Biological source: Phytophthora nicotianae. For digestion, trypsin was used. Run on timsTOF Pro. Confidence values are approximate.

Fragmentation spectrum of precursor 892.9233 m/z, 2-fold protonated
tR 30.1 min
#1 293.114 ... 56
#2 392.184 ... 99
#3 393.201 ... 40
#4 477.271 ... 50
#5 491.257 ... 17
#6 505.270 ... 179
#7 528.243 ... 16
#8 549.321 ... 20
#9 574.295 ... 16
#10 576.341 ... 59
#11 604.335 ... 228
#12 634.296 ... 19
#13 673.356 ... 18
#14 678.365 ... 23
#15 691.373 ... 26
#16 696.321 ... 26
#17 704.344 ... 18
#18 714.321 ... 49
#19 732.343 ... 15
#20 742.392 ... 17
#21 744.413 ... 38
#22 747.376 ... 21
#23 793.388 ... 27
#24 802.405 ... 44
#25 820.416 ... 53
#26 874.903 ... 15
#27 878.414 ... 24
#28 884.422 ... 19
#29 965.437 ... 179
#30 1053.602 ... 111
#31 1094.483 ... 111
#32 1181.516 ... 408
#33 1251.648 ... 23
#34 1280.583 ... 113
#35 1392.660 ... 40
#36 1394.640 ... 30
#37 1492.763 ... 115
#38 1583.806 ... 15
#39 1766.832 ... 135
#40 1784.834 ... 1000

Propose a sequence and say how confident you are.
YEVLVSEGDDEGVAFR, 0.99

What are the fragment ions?
b2 (293.114); b3 (392.184); a4 (477.271); b4 (505.270); y5 (549.321); a5 (576.341); b5 (604.335); b6-H2O (673.356); y6 (678.365); b6 (691.373); y7 (793.388); b7-H2O (802.405); b7 (820.416); precursor-NH3^2 (884.422); y9 (965.437); y10 (1094.483); y11 (1181.516); y12 (1280.583)

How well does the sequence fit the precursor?
That is an error of +3.1 ppm, since the calculated m/z is 892.9205.

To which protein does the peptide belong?
DNA polymerase (AM587_10017749, A0A0W8BZH2), residues 112 to 127 (shared; other genes: 1).

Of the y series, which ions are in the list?
y5, y6, y7, y9, y10, y11 and y12.